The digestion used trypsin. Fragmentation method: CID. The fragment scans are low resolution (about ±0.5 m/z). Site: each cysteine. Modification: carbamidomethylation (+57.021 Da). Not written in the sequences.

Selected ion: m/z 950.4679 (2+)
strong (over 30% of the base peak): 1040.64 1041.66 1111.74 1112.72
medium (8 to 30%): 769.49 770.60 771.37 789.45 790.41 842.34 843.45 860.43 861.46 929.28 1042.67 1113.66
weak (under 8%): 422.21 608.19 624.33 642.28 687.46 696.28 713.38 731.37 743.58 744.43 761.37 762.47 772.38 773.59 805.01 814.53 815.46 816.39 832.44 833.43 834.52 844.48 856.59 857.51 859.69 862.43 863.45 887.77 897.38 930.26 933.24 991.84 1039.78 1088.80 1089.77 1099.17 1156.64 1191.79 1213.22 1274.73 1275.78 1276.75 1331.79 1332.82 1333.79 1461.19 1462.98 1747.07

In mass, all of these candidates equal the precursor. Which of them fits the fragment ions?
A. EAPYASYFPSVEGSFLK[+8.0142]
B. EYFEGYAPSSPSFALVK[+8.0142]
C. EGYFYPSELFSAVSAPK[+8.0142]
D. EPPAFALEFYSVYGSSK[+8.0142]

B. The counts of b and y ions that match are 2 for A, 11 for B, 3 for C and 0 for D.

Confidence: near certain
Fragment annotation: b3-H2O = 422.21, a6 = 761.37, y7 = 769.49, b6 = 789.45, a7 = 832.44, b7-H2O = 842.34, b7-NH3 = 843.45, b7-NH3 iso1 = 844.48, y8 = 856.59, b7 = 860.43, y10 = 1040.64, y11 = 1111.74, y12 = 1274.73, y13 = 1331.79